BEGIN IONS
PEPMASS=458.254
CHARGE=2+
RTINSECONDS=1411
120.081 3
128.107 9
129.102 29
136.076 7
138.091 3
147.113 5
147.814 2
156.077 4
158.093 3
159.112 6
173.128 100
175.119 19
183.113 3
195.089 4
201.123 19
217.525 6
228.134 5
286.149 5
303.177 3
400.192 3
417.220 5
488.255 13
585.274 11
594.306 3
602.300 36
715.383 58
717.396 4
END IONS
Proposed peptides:
1. TVINANQR - secure
Molecular formula: C37H66N14O13 | Calculated mass: 914.4934 Da | Matched intensity: 77% | Backbone bonds with an ion: 6 of 7 | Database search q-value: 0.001 | Cleavage: one end was not made by the enzyme | Stretches of unproven order: T1-V2
Matched peaks: 173.13 = a2, 715.38 = y6, 602.30 = y5, 175.12 = y1, 201.12 = b2, 488.26 = y4, 585.27 = y5-NH3, 417.22 = y3, 286.15 = y2-NH3, 228.13 = internal IN, 303.18 = y2, 400.19 = y3-NH3, 183.11 = b2-H2O, 158.09 = y1-NH3

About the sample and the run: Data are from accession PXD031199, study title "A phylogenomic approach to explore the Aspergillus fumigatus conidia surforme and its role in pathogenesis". Recorded for this sample: material: conidial surface peptides (trypsin shaving); medium: potato dextrose agar. The protein sample was treated with trypsin for digestion. The experiment used Q Exactive HF as its mass spectrometer.